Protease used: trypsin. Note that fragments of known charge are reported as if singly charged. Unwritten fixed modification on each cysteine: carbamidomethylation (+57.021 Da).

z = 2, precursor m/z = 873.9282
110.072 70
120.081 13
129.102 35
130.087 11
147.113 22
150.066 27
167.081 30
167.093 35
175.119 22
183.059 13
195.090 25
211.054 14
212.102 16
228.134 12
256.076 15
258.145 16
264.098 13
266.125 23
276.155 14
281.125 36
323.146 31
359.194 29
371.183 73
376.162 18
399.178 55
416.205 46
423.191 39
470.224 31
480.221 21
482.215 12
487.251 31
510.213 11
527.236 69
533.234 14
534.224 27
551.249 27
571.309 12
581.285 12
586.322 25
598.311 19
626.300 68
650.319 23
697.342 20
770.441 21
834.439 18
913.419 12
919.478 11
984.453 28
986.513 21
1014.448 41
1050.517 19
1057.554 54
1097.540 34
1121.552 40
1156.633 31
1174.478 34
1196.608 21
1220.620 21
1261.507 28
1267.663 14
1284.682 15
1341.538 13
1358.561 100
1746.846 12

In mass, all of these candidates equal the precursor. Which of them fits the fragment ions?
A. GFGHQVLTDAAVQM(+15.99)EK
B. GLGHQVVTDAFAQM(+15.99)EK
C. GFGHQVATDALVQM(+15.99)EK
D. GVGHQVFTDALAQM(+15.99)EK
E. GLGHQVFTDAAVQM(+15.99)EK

Answer: C (GFGHQVATDALVQM(+15.99)EK). How many b and y ions does each candidate match? 12 for A, 6 for B, 17 for C, 5 for D and 8 for E.

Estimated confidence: 0.99
Matched peaks:
* 110.072 = Imm-H
* 120.081 = Imm-F
* 129.102 = y1-H2O
* 130.087 = y1-NH3
* 147.113 = y1
* 258.145 = y2-H2O
* 276.155 = y2
* 323.146 = int(GHQ)
* 359.194 = y3-CH4SO
* 371.183 = a4
* 399.178 = b4
* 423.191 = y3
* 487.251 = y4-CH4SO
* 510.213 = b5-NH3
* 527.236 = b5
* 533.234 = y4-H2O
* 534.224 = y4-NH3
* 551.249 = y4
* 586.322 = y5-CH4SO
* 598.311 = a6
* 626.300 = b6
* 650.319 = y5
* 697.342 = b7
* 770.441 = y7-CH4SO
* 834.439 = y7
* 913.419 = b9
* 984.453 = b10
* 986.513 = y9-CH4SO
* 1050.517 = y9
* 1057.554 = y10-CH4SO
* 1097.540 = b11
* 1121.552 = y10
* 1196.608 = b12
* 1220.620 = y11
* 1284.682 = y12-CH4SO
* 1746.846 = prec